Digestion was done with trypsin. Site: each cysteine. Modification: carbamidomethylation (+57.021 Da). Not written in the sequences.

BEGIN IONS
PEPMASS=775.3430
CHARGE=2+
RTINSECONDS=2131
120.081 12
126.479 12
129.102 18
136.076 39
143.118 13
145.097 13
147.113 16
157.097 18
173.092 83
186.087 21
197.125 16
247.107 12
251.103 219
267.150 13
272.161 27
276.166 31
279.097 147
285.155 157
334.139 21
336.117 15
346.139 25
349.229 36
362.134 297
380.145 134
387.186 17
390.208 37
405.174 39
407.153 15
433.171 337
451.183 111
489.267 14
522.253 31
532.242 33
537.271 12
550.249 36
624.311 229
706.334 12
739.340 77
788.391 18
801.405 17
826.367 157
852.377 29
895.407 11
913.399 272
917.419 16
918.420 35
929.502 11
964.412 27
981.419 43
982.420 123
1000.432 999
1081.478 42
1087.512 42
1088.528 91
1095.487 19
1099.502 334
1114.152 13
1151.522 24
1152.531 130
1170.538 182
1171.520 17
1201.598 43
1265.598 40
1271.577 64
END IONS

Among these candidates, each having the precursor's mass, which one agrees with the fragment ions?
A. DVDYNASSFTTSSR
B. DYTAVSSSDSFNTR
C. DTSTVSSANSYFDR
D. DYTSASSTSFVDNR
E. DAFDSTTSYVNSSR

Candidate B.

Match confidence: very high
Labelled peaks: y9 = 1000.432; b4-H2O = 433.171; y10 = 1099.502; b3-H2O = 362.134; y8 = 913.399; y5 = 624.311; a2 = 251.103; y11 = 1170.538; y7 = 826.367; b2 = 279.097; b3 = 380.145; y11-H2O = 1152.531; y9-H2O = 982.420; b4 = 451.183; internal TA = 173.092; y6 = 739.340; y12 = 1271.577; y10-H2O = 1081.478; y7-NH3++ = 405.174; immonium Y = 136.076; y3 = 390.208; b5 = 550.249; b5-H2O = 532.242; y2 = 276.166; a5 = 522.253; internal TAV = 272.161; internal TA-CO = 145.097; y4 = 537.271; immonium F = 120.081
Probably co-isolated: VGQLGLEM[Oxidation]TDDQVK, charge 2, m/z 774.88; its peaks: y1 = 147.113; b2 = 157.097; b3 = 285.155; y4 = 489.267; y7 = 852.377; y8 = 981.419; y10 = 1151.522